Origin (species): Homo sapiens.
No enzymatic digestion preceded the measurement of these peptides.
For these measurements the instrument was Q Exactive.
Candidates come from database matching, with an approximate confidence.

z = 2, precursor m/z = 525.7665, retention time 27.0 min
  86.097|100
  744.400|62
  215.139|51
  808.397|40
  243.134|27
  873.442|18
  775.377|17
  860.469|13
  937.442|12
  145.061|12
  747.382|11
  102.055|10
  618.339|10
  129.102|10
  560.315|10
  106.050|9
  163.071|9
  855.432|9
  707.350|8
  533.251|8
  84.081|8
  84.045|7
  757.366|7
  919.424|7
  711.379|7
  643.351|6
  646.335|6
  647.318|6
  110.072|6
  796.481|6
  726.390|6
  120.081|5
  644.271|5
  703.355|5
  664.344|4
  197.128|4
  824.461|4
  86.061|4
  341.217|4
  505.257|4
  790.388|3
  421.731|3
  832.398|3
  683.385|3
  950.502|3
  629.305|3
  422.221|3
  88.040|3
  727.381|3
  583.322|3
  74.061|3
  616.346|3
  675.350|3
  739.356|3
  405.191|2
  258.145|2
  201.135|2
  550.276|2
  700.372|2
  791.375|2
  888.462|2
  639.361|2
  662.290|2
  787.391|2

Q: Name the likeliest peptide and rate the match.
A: LETM[+15.9949]RQLGS (near certain, 99%)

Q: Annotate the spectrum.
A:
- Imm-T, 74.061
- Imm-E-H2O, 84.045
- Imm-L/I, 86.097
- y1-H2O, 88.040
- Imm-E, 102.055
- y1, 106.050
- y2-H2O, 145.061
- y2, 163.071
- a2, 215.139
- b2, 243.134
- y3-H2O, 258.145
- int TM[+15.9949]R, 405.191
- int TM[+15.9949]RQ, 533.251
- y5, 560.315
- b5-CH4SO, 583.322
- b5-H2O, 629.305
- y6-CH4SO, 643.351
- b5, 647.318
- y6, 707.350
- b6-CH4SO, 711.379
- y7-CH4SO, 744.400
- a6, 747.382
- b6-H2O, 757.366
- b6, 775.377
- y7-H2O, 790.388
- y7-NH3, 791.375
- y7, 808.397
- b7-CH4SO, 824.461
- a7, 860.469
- y8-CH4SO, 873.442
- b7, 888.462
- y8-H2O, 919.424
- y8, 937.442

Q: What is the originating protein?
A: Ameloblastin (AMBN, Q9NP70), residues 44 to 52.